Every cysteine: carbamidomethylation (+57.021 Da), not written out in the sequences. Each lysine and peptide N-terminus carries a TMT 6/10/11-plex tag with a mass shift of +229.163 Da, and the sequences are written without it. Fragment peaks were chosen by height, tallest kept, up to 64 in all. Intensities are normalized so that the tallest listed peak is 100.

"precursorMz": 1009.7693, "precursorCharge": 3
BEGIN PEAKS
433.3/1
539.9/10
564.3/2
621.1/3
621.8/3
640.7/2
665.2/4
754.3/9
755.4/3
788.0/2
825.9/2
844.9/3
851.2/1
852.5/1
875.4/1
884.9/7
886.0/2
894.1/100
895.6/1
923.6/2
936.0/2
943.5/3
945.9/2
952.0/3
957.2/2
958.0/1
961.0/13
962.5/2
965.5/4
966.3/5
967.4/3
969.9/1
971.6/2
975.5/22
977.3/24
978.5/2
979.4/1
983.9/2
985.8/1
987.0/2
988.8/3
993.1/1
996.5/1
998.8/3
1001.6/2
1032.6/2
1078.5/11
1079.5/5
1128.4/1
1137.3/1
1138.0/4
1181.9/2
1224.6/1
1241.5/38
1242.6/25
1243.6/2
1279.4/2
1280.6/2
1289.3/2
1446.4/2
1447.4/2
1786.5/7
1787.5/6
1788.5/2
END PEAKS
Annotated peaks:
mz,ion
539.9,b7^2
564.3,y4
665.2,y5
754.3,b4
755.4,b4+i
844.9,y14-H3PO4^2
884.9,y14-H2O^2
894.1,y14^2
965.5,b6
966.3,y7
967.4,y7+i
975.5,y15^2
977.3,parent-H3PO4^3
1078.5,b7
1079.5,b7+i
1241.5,b8
1242.6,b8+i
1279.4,y10
1280.6,y10+i
1446.4,y11
1447.4,y11+i
1786.5,y14
1787.5,y14+i
Best match: YTPYPNLYPDQS(ph)PSEDWTMEER, probability 99%
Mods: phosphorylation on S12 | Observed mass: 3026.286 Da

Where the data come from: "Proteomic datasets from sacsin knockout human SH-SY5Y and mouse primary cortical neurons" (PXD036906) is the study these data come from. The origin of the sample is Mus musculus. The digest was prepared with trypsin. Peptide fragmentation: CID. Fragment m/z values are accurate only to about 0.5.